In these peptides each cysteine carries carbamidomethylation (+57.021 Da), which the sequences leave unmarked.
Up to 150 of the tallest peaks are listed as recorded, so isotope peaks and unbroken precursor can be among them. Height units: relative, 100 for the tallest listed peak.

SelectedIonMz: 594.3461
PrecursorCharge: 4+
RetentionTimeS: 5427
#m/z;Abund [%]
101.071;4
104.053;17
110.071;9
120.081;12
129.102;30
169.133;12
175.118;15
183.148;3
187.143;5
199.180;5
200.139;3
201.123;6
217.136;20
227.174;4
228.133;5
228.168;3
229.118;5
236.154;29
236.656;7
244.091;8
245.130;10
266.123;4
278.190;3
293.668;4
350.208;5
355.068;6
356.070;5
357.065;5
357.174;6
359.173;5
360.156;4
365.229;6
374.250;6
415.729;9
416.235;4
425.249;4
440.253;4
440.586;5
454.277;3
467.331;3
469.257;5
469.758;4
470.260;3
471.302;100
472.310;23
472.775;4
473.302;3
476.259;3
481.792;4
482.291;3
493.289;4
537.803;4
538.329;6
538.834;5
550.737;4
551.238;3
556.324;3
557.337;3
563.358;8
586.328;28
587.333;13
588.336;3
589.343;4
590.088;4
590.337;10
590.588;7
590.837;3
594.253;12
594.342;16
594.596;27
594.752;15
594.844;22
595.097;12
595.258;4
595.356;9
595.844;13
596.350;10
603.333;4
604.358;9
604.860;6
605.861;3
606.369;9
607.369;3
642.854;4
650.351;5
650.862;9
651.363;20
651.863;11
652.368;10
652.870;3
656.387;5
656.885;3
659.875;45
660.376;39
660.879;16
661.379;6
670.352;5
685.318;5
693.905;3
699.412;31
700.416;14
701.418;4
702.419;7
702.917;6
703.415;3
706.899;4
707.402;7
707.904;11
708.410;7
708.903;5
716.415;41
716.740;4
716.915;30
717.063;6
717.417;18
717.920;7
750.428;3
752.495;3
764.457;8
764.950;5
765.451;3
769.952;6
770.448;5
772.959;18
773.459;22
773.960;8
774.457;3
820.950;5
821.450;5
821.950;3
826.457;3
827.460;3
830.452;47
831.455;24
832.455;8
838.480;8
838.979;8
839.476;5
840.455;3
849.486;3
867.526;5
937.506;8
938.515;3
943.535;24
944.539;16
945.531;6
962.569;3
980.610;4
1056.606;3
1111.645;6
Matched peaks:
  175.12 y1 +R
  374.25 y3 +AK
  471.30 y4 +P
  236.15 y4^2
  586.33 y5 +D
  293.67 y5^2
  699.41 y6 +L
  350.21 y6^2
  830.45 y7 +M
  415.73 y7^2
  943.54 y8 +L
  1056.61 y9 +I
  650.35 y11^2 +DQ
  706.90 y12^2 +L
  820.95 y14^2 +DL
  590.34 y15^3 +K
  228.17 b2 +KV
  365.23 b3 +H
  493.29 b4 +Q
  606.37 b5 +L
  849.49 b7 +KD
  425.25 b7^2
  962.57 b8 +L
  481.79 b8^2
  538.33 b9^2 +L
  659.88 b11^2 +DQ
  440.25 b11^3
  716.42 b12^2 +I
  772.96 b13^2 +L
  838.48 b14^2 +M
  454.28 y4-NH3
  476.26 b4-NH3
  589.34 b5-NH3
  650.86 b11-H2O^2
  651.36 b11-NH3^2
  707.40 b12-H2O^2
  707.90 b12-NH3^2
  590.09 precursor-NH3^4
  594.34 precursor^4
  199.18 int(LL-CO)
  200.14 int(AK)
  201.12 int(DL-CO)
  217.14 int(LM-CO)
  227.17 int(LL)
  229.12 int(DL)
  244.09 int(DQ)
  245.13 int(LM)
  266.12 int(HQ)
  357.17 int(LDQ)
  360.16 int(MLD)
  470.26 int(LLDQ)
  101.07 imm(Q)
  104.05 imm(M)
  110.07 imm(H)
  236.66 y4^2 iso1
  416.24 y7^2 iso1
  440.59 b11^3 iso1
  482.29 b8^2 iso1
  538.83 b9^2 iso1
  587.33 y5 iso1
  588.34 y5 iso2
  594.60 precursor^4 iso1
  594.84 precursor^4 iso2
  595.10 precursor^4 iso3
  607.37 b5 iso1
  651.86 b11-NH3^2 iso1
  652.37 b11-NH3^2 iso2
  652.87 b11-NH3^2 iso3
  660.38 b11^2 iso1
  660.88 b11^2 iso2
  661.38 b11^2 iso3
  700.42 y6 iso1
  701.42 y6 iso2
  708.41 b12-NH3^2 iso1
  716.92 b12^2 iso1
  717.42 b12^2 iso2
  717.92 b12^2 iso3
  773.46 b13^2 iso1
  773.96 b13^2 iso2
  774.46 b13^2 iso3
  821.45 y14^2 iso1
  821.95 y14^2 iso2
  831.46 y7 iso1
  832.46 y7 iso2
  838.98 b14^2 iso1
  839.48 b14^2 iso2
  944.54 y8 iso1
Match: KVHQLKDLLDQILMLDPAKR (almost certain, 99%)
Mods: none | Molecular formula: C106H184N30O29S | Precursor mass error: -0.6 ppm | Matched intensity: 73% | Cleavages seen: 16 of 19 | Organism: Homo sapiens | Measured neutral mass: 2373.355 Da | Residues the ladder does not order: K1-V2, D10-Q11, A18-K19

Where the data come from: The biological material was derived from Homo sapiens. Conditions of this sample: extract: whole proteome; method: triplex SILAC (light/medium/heavy), basic reversed-phase fractionation, Q Exactive; silac mix: light lenalidomide 1 uM, medium lenalidomide 10 uM, heavy DMSO; fraction: 15. Digestion was done with trypsin. Fragmentation was carried out by HCD.